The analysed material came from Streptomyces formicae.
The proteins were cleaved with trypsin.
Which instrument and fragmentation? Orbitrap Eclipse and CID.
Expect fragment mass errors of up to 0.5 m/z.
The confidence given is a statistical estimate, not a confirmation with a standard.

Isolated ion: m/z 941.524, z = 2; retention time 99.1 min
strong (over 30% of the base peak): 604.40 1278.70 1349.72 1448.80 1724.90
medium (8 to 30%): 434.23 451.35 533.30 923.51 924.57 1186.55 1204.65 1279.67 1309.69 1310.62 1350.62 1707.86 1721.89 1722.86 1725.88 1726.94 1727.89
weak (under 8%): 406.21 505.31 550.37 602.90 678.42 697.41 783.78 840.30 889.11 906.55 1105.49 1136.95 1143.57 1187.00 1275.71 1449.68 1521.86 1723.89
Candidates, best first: {"(+304.21)-EVAPGSLFVAFVGER": "99%"}
Elemental formula: C81[13C]7H137N19[15N]2O24
Cleavages seen: 8 of 14
Protein: UDP-N-acetylmuramoyl-tripeptide--D-alanyl-D-alanine ligase (murF, A0A291Q6E9)
Species: Streptomyces formicae
Observed mass: 1881.033 Da
Explained peaks:
406.21  a1
434.23  b1
505.31  a2
533.30  b2
604.40  b3
678.42  y6
906.55  y8-H2O
1105.49  b8
1186.55  b9-H2O
1204.65  b9
1275.71  b10
1278.70  y12
1279.67  y12 isotope
1349.72  y13
1350.62  y13 isotope
1448.80  y14
1449.68  y14 isotope
1521.86  b12
1707.86  b14